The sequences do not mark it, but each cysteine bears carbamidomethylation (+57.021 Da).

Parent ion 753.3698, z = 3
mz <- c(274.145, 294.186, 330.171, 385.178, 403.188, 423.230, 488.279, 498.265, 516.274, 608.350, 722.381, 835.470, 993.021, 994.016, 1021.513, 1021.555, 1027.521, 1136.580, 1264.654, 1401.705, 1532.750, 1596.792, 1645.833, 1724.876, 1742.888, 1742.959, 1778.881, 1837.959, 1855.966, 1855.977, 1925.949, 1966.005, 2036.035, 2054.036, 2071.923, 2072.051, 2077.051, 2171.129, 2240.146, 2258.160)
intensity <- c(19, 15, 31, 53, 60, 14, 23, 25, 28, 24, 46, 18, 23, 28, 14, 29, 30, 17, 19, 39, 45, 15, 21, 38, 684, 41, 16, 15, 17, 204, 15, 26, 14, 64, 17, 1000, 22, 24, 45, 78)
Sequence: SVSELPIMHQDWLNGKEFK [very likely]
Modified residues: none
Error: -14.4 ppm
Order not fixed by the main ion series: G15-K16, F18-K19
Labelled peaks: 294.186 [y2], 423.230 [y3], 608.350 [y5], 722.381 [y6], 835.470 [y7], 1021.555 [y8], 1136.580 [y9], 1264.654 [y10], 1401.705 [y11], 1532.750 [y12], 1645.833 [y13], 1742.888 [y14], 1855.966 [y15], 993.021 [y16++], 2072.051 [y17], 2171.129 [y18], 274.145 [b3], 403.188 [b4], 516.274 [b5], 1724.876 [y14-H2O], 1837.959 [y15-H2O], 2054.036 [y17-H2O], 1027.521 [y17-H2O++], 385.178 [b4-H2O], 498.265 [b5-H2O], 488.279 [a5], 2258.160 [p], 330.171 [int. SEL]

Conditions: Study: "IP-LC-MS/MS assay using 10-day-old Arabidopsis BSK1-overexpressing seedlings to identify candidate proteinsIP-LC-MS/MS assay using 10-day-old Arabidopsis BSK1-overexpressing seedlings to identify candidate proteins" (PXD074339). Sample from Arabidopsis thaliana. Conditions of this sample: material: seedlings; time: 10 days; extract: anti-GFP immunoprecipitation. Cleavage enzyme: trypsin. The instrument in this experiment was timsTOF Pro; ions were fragmented by CID.